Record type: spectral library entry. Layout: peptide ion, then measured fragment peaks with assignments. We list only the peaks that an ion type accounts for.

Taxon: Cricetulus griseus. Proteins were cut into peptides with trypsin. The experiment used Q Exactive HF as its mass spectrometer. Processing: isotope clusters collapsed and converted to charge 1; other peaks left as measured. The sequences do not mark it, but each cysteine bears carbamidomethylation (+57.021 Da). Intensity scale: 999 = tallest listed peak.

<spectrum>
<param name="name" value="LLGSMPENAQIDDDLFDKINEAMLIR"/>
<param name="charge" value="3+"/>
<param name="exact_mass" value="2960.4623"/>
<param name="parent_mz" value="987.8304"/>
<mass_to_charge>175.119 199.108 199.181 227.103 227.175 242.150 245.130 284.196 313.188 341.145 353.219 371.232 389.184 401.288 412.182 484.259 532.330 540.242 603.364 653.326 829.434 846.450 904.459 959.536 1016.006 1060.530 1087.632 1202.661 1349.733 1462.811 1577.838 1692.864 1790.863 1807.901 1808.890 1920.979 2049.026 2234.105 2345.138 2443.188 2460.209 2735.285</mass_to_charge>
<ab>144 73 350 118 210 104 62 80 70 194 133 64 78 79 128 66 68 197 204 78 51 526 94 312 76 70 430 255 224 353 310 184 53 156 242 360 82 223 48 184 999 69</ab>
<label>"y(1)" "internal PE-28" "a(2)" "internal PE" "b(2)" "internal QI" "internal ML" "b(3)" "internal AQI" "internal PEN" "b(4)-18" "b(4)" "internal LGSM" "y(3)" "internal PENA" "b(5)-18" "y(4)" "internal PENAQ" "y(5)" "internal PENAQI" "y(7)-17" "y(7)" "y(15)^2+" "y(8)" "y(17)-18^2+" "y(18)^2+" "y(9)" "y(10)" "y(11)" "y(12)" "y(13)" "y(14)" "y(15)-17" "y(15)" "y(15) iso1" "y(16)" "y(17)" "y(19)" "y(20)-18" "y(21)-17" "y(21)" "y(24)"</label>
</spectrum>
Confidence in the match: very strong, 99%

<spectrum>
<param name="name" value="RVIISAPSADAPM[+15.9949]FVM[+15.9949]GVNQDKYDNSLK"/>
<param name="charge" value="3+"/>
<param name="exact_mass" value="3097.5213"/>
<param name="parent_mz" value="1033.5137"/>
<mass_to_charge>147.113 245.095 260.196 347.228 369.260 371.155 392.162 442.191 461.271 482.344 491.233 569.377 576.299 612.418 640.414 662.329 721.346 736.878 739.357 764.351 867.448 887.421 895.537 1010.563 1053.605 1081.599 1093.516 1110.542 1178.653 1207.561 1224.584 1261.688 1323.649 1325.685 1380.674 1463.709 1507.827 1510.691 1527.714 1571.823 1626.776 1709.842 1953.937 2017.940 2088.960</mass_to_charge>
<ab>60 140 45 46 40 97 71 26 151 107 59 52 82 45 375 22 31 24 117 56 156 22 71 789 44 999 61 47 53 80 315 91 49 157 400 263 31 54 99 65 65 31 222 92 47</ab>
<label>"y(1)" "internal PM[+15.9949]" "y(2)" "y(3)" "b(3)" "internal PSAD" "internal PM[+15.9949]F" "internal PSADA" "y(4)" "b(4)" "internal PM[+15.9949]FV" "b(5)" "y(5)" "a(6)" "b(6)" "y(11)^2+" "y(6)-18" "b(14)^2+" "y(6)" "y(13)^2+" "y(7)" "y(15)^2+" "b(9)" "b(10)" "a(11)" "b(11)" "y(9)-17" "y(9)" "b(12)" "y(10)-17" "y(10)" "b(13)-64" "y(11)" "b(13)" "y(12)" "y(13)-64" "b(15)-64" "y(13)-17" "y(13)" "b(15)" "y(14)" "y(15)-64" "y(17)-64" "y(17)" "y(18)"</label>
</spectrum>
Confidence in the match: very strong, 99%

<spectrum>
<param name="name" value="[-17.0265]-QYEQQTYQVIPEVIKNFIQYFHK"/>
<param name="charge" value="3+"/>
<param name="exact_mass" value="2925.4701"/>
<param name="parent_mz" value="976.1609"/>
<mass_to_charge>147.113 247.108 275.102 284.169 326.170 375.168 391.197 393.176 404.145 431.240 439.253 492.244 532.206 594.306 604.322 722.360 743.298 761.315 823.446 835.443 982.514 1224.651 1337.722 1644.870 1662.907 1775.980</mass_to_charge>
<ab>71 245 195 122 266 68 119 92 228 67 93 79 71 67 130 60 278 130 70 81 72 217 108 98 999 174</ab>
<label>"y(1)" "a(2)" "b(2)" "y(2)" "internal PEV" "internal QTY-18" "internal YQV" "internal QTY" "b(3)" "y(3)" "internal VIPE" "internal TYQV" "b(4)" "y(4)" "y(9)-17^2+" "y(5)" "b(6)-18" "b(6)" "y(13)-17^2+" "y(6)" "y(7)" "y(9)" "y(10)" "y(13)-18" "y(13)" "y(14)"</label>
</spectrum>
Confidence in the match: very strong, 99%

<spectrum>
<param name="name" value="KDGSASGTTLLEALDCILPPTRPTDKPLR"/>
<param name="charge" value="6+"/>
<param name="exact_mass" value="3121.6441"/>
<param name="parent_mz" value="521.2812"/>
<mass_to_charge>175.119 183.149 187.143 199.180 201.087 201.124 211.144 215.138 227.175 229.118 243.133 246.126 274.121 276.064 314.169 355.207 370.172 385.256 387.207 389.146 450.729 452.260 459.217 507.265 513.350 546.251 603.268 607.306 668.334 686.312 787.356 805.366 826.474 889.982 900.439 918.451 1013.519 1142.571 1163.654 1180.677 1277.729 1373.792 1390.812 1503.899</mass_to_charge>
<ab>49 26 31 31 15 12 12 30 19 12 35 64 40 64 29 16 10 23 12 51 10 14 19 27 309 14 10 16 58 14 61 20 45 22 89 36 16 18 28 446 999 14 238 72</ab>
<label>"y(1)" "internal LP-28" "internal TL-28" "internal LL-28" "internal EA" "internal LD-28" "internal LP" "internal TL" "internal LL" "internal LD" "internal LE" "internal CI-28" "internal CI" "internal DC" "internal LEA" "internal PTR" "b(4)-18" "y(3)" "internal CIL" "internal LDC" "b(10)-18^2+" "internal PPTR" "b(5)" "b(11)-18^2+" "y(4)" "b(6)" "b(7)" "b(13)-18^2+" "internal PTRPTD" "b(8)-18" "b(9)-18" "b(9)" "y(7)" "y(15)^2+" "b(10)-18" "b(10)" "b(11)-18" "b(12)-18" "y(10)-17" "y(10)" "y(11)" "y(12)-17" "y(12)" "y(13)"</label>
</spectrum>
Confidence in the match: very strong, 99%